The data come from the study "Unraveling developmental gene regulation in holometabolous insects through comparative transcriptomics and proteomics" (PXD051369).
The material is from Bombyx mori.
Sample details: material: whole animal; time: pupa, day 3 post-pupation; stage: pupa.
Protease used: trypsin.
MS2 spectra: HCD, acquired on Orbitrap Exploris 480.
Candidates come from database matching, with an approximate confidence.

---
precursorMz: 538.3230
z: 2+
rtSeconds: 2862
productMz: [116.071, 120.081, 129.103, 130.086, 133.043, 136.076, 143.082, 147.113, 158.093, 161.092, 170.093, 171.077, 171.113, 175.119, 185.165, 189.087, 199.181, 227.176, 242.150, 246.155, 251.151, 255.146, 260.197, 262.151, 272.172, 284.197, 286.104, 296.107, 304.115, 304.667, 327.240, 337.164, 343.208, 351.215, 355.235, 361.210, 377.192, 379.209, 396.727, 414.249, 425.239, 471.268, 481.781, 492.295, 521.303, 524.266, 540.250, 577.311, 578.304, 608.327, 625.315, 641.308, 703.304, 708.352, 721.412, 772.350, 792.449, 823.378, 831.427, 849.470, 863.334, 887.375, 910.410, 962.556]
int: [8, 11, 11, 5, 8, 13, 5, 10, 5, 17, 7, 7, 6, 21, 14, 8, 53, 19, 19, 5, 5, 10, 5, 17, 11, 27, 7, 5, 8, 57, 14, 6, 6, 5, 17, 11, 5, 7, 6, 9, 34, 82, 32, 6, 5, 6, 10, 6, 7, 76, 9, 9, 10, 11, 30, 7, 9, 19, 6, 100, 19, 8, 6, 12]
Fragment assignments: 175.12 y1, 272.17 y2, 343.21 y3, 414.25 y4, 471.27 y5, 608.33 y6, 304.67 y6++, 721.41 y7, 361.21 y7++, 792.45 y8, 396.73 y8++, 849.47 y9, 425.24 y9++, 962.56 y10, 481.78 y10++, 227.18 b2, 284.20 b3, 355.24 b4, 158.09 y1-NH3, 255.15 y2-NH3, 199.18 a2, 327.24 a4, 143.08 AA internal, 171.11 LG internal, 242.15 LGA internal, 251.15 LH internal, 337.16 HGAA internal, 379.21 GALH internal
Interpretation: LLGALHGAAPR
Chance of being right: 99%
Modified residues: none
Likely also present: TSDM[Oxidation]TFMAR (2+, m/z 538.23): 189.09 b2, 246.16 y2, 304.12 b3, 524.27 y4, 625.32 y5, 772.35 y6, 887.38 y7